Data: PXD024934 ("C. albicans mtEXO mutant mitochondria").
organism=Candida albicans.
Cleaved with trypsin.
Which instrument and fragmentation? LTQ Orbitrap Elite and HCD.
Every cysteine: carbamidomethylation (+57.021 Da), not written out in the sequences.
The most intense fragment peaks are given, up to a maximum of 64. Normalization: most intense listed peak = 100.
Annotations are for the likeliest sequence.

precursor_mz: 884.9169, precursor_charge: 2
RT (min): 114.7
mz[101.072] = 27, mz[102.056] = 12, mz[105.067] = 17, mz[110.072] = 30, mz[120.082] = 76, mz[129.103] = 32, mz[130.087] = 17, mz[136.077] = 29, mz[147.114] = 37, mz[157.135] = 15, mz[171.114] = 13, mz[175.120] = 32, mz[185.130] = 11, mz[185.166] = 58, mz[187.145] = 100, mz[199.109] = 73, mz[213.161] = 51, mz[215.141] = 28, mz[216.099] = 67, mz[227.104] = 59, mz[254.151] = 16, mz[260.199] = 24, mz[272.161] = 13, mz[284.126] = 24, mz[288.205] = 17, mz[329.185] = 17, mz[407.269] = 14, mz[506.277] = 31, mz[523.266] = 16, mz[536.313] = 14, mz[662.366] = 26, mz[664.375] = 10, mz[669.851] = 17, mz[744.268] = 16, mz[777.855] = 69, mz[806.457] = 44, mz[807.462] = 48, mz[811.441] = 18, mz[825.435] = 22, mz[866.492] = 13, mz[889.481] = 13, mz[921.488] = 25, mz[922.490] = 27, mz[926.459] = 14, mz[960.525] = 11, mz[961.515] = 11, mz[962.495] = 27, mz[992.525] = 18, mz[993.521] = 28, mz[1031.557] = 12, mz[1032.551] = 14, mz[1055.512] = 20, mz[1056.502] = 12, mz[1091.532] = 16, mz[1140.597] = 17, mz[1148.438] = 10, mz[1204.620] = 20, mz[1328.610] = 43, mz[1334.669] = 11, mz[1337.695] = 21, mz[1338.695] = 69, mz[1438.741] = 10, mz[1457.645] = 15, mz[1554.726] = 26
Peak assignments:
187.145: a2
120.082: Imm-F
777.855: y13^2
1328.610: y11
147.114: y1
129.103: y1-H2O
215.141: b2
101.072: Imm-Q
1554.726: y13
284.126: internal-PEG
260.199: y2
1055.512: y8
811.441: y6
130.087: y1-NH3
1457.645: y12
926.459: y7
407.269: y3
536.313: y4
102.056: Imm-E
664.375: y5
Possible sequences:
- TLPEGSEEDFQEFLK - near certain
Formula: C79H117N17O29
Mass error: -0.6 ppm
Cleavages seen: 11 of 14
From protein: Threonine dehydratase (ILV1, Q59P56)
Location: 534-548
Species: Candida albicans
Neutral mass: 1767.819 Da
Specificity: one end was not made by the enzyme